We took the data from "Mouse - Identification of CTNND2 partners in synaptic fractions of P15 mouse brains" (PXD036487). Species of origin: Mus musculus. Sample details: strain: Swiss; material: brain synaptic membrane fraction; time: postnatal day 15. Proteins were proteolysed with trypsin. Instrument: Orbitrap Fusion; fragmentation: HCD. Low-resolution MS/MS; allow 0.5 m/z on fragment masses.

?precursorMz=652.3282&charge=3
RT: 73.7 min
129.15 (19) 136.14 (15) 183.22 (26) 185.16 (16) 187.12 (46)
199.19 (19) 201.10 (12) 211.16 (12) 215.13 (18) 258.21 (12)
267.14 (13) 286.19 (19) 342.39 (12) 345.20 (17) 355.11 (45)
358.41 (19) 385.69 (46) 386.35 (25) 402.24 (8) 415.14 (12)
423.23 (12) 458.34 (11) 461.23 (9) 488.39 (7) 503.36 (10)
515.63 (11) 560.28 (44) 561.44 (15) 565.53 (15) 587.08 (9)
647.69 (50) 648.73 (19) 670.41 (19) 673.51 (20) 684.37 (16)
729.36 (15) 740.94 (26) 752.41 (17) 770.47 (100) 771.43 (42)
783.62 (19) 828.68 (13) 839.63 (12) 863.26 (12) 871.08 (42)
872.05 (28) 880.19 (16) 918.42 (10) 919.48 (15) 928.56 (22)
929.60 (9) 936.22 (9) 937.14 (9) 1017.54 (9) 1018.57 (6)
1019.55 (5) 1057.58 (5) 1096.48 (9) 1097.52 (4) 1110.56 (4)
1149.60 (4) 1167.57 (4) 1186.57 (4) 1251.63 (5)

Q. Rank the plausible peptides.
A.
#1 MYQFSIQESAPIGTAVGR | 99%

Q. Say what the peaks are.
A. 136.14 = immonium Y, 215.13 = y2-NH3, 267.14 = a2, 385.69 = y8 2+ or b6 2+, 402.24 = y4, 423.23 = b3, 503.36 = y5, 560.28 = y6, 561.44 = y6 13C, 673.51 = y7, 752.41 = b6-H2O or y8-H2O, 770.47 = y8 or b6, 928.56 = y10, 929.60 = y10 13C, 1057.58 = y11, 1096.48 = b9-H2O

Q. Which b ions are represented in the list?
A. b3.

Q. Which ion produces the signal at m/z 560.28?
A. Ion: y6. m/z: 560.28. Corresponds to the last 6 residues (GTAVGR), charge 1+.

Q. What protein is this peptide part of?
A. Cadherin-22 (Cdh22, Q9WTP5), residues 278 to 295.

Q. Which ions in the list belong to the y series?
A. y4, y5, y6, y7, y10 and y11.